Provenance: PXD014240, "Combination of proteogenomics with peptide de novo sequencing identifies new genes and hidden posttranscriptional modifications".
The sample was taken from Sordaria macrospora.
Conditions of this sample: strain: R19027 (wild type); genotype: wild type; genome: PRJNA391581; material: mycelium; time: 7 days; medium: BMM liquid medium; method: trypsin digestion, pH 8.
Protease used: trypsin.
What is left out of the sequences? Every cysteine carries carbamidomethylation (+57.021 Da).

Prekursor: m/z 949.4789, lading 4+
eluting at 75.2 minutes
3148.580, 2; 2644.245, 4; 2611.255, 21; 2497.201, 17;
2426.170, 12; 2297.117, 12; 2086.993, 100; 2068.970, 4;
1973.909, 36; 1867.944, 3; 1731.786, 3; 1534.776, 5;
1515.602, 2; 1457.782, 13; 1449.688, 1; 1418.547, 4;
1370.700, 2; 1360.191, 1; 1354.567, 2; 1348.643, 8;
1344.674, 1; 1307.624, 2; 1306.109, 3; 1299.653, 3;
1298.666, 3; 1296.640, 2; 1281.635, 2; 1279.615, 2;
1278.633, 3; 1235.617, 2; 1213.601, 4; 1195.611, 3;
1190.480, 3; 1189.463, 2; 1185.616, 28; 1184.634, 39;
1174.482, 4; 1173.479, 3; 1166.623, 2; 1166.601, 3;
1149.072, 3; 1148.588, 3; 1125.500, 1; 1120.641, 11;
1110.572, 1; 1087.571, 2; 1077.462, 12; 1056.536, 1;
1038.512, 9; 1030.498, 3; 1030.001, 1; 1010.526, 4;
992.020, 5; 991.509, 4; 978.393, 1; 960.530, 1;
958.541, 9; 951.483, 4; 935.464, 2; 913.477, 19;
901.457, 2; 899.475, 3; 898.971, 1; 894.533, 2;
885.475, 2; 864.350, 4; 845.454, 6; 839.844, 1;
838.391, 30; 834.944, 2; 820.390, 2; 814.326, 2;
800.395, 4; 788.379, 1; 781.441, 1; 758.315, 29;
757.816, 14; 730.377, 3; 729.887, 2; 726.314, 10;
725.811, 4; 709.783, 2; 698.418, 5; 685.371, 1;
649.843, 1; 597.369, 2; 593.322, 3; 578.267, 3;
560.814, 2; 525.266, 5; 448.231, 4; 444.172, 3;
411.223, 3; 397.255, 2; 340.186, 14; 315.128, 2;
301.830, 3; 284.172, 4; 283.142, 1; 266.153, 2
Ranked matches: {"[+42.0106]-ASNEADPHGGVPAAADRPAFIPLEANPELM[+15.9949]TSLLHK": "very strong, 99%"}
Mods: acetylation on the N-terminus and oxidation on M30; Elemental formula: C166H260N46O54S; Bonds covered: 19 of 35; Residues the ladder does not order: A1-N3, A5-P7, P12-F20, P22-L23, S32-L33, H35-K36
Fragment ions: {"284.172": "y2", "397.255": "y3", "597.369": "y5", "698.418": "y6", "845.454": "y7", "958.541": "y8", "1087.571": "y9", "1184.634": "y10", "1298.666": "y11", "649.843": "y11²⁺", "685.371": "y12²⁺", "1534.776": "y29²⁺", "315.128": "b3", "444.172": "b4", "864.350": "b8", "978.393": "b10", "1077.462": "b11", "1973.909": "b20", "2086.993": "b21", "2297.117": "b23", "1149.072": "b23²⁺", "2426.170": "b24", "1213.601": "b24²⁺", "2497.201": "b25", "2611.255": "b26", "1306.109": "b26²⁺", "1120.641": "y10-CH4SO", "1166.623": "y10-H2O", "1281.635": "y11-NH3", "1195.611": "y21-H2O²⁺", "1457.782": "y28-NH3²⁺", "3148.580": "y30-NH3", "2068.970": "b21-H2O", "283.142": "int. ANP", "340.186": "int. PLE", "411.223": "int. PLEA", "448.231": "int. PHGGV", "525.266": "int. PLEAN"}